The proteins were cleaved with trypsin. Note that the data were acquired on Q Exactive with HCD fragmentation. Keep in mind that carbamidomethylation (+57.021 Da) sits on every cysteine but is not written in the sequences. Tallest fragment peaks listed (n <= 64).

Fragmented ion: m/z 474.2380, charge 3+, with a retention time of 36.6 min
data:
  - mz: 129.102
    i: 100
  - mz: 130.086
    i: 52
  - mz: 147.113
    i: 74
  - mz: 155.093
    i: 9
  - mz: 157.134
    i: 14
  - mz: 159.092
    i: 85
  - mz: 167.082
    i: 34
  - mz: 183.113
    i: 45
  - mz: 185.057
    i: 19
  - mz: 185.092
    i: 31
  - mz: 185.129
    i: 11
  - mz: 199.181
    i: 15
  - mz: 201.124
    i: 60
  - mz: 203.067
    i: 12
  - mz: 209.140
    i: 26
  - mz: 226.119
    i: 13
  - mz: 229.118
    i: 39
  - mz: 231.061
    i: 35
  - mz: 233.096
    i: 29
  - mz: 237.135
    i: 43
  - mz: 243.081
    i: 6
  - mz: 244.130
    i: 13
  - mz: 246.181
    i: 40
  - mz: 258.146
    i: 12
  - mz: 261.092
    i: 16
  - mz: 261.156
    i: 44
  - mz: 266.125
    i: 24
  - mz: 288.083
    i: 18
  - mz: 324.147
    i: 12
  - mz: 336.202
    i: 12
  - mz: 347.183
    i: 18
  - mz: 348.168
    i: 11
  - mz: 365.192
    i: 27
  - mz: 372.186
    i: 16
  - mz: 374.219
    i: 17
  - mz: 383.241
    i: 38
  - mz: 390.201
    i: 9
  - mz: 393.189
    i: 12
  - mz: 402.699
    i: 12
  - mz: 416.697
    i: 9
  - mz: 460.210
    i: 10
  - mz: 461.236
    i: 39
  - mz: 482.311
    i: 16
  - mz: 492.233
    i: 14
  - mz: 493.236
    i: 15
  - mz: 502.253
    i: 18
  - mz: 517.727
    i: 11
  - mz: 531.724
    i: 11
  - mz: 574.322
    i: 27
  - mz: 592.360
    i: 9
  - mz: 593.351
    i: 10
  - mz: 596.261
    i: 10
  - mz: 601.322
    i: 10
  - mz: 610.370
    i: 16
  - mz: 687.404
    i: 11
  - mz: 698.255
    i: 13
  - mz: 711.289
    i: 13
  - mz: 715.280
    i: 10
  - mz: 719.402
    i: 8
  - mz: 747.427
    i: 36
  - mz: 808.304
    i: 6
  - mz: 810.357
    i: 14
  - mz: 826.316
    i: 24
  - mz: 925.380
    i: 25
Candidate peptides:
* LDDGSWHQVHVK - confident, 99%
Bond coverage: 7 of 11
Observed mass: 1419.692 Da
Residues whose order the peaks leave open: L1-D2, D3-W6
Ion assignments:
y1-18: 129.102
y1-17: 130.086
y1: 147.113
Imm-W: 159.092
a2: 201.124
b2: 229.118
y2: 246.181
int(DDG): 288.083
int(VHV): 336.202
int(HQV): 365.192
y6^2: 374.219
y3: 383.241
y4: 482.311
y8-17^2: 502.253
y5: 610.370
y6: 747.427